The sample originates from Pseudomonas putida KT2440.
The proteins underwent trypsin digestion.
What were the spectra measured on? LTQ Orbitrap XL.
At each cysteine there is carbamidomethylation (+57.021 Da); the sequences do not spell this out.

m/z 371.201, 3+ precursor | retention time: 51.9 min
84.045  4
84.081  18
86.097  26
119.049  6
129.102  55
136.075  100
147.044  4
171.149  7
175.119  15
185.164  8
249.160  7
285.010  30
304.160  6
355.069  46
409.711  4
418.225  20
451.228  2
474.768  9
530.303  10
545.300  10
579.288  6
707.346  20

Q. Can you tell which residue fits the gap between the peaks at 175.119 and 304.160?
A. Observed difference: 129.041. Matching residue: glutamate (E). Residue mass: 129.043.

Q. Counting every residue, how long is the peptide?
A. Number of residues: 8.

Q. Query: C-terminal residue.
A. Arginine, symbol R.

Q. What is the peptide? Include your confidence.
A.
1. YLKQQFER (confidence 99%)

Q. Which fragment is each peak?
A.
y1: 175.12
y2: 304.16
y3: 451.23
y4: 579.29
y5: 707.35
y6²⁺: 418.23
y7²⁺: 474.77
y6-NH3²⁺: 409.71
a2: 249.16
imm(E-H2O): 84.05
imm(K-NH3): 84.08
imm(L/I): 86.10
imm(Y): 136.08

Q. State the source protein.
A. ATP-dependent DEAD-box RNA helicase require for 50S ribosomal subunit biogenesis (srmB, Q88ED3), residues 361 to 368.